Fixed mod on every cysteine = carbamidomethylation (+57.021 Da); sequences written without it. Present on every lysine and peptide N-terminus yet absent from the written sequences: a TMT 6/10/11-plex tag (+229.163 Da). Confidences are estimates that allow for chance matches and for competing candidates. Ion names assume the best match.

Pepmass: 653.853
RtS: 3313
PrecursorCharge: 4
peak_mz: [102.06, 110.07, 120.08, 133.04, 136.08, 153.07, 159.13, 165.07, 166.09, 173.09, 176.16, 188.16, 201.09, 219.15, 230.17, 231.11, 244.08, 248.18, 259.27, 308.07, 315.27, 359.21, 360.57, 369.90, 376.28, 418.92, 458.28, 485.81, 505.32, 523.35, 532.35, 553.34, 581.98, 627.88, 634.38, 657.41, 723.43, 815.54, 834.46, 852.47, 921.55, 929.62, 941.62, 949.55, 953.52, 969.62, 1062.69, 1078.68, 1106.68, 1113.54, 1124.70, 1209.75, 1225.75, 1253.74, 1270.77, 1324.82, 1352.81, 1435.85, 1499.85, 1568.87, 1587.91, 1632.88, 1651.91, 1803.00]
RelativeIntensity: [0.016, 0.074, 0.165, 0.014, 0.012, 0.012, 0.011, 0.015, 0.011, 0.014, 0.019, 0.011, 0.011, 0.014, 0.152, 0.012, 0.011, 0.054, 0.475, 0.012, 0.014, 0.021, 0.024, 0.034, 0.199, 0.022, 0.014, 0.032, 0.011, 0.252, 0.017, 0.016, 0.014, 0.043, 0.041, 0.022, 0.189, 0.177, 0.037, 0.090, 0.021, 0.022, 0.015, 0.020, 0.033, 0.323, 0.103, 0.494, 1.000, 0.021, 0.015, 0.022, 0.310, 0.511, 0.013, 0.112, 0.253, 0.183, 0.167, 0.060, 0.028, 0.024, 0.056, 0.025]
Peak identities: 102.06 [immonium E], 110.07 [immonium H], 120.08 [immonium F], 133.04 [immonium C(cam)], 173.09 [EA-CO internal], 201.09 [EA internal], 230.17 [whole tag], 308.07 [M[Oxidation]C internal], 359.21 [b1], 376.28 [y1], 458.28 [b2], 523.35 [y2], 634.38 [y3-H2O], 723.43 [y4], 815.54 [b3], 834.46 [y5-H2O], 852.47 [y5], 941.62 [a5], 953.52 [y6], 969.62 [b5], 1078.68 [a6], 1106.68 [b6], 1113.54 [y7], 1225.75 [a7], 1253.74 [b7], 1324.82 [a8], 1352.81 [b8], 1435.85 [b9-CH4SO], 1499.85 [b9]
Best hit: EVKPGHFVM[Oxidation]CTEAEFK (0.99)
Elemental formula: C109[13C]12H189N24[15N]3O32S2
Theoretical neutral mass: 2611.3747 Da
Share of listed intensity explained: 79%
Bond coverage: 13 of 15
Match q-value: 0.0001
From protein: Oligopeptide transport ATP-binding protein OppF (oppF, P24137)
Protein's organism: Bacillus subtilis
Neutral mass: 2611.383 Da

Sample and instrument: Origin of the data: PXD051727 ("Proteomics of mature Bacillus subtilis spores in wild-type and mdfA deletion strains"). The origin of the sample is Bacillus subtilis PY79. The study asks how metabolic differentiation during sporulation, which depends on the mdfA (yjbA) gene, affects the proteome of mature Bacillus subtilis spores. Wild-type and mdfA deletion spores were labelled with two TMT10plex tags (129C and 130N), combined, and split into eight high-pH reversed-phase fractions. For digestion, trypsin was used. Mass spectrometer: Orbitrap Fusion.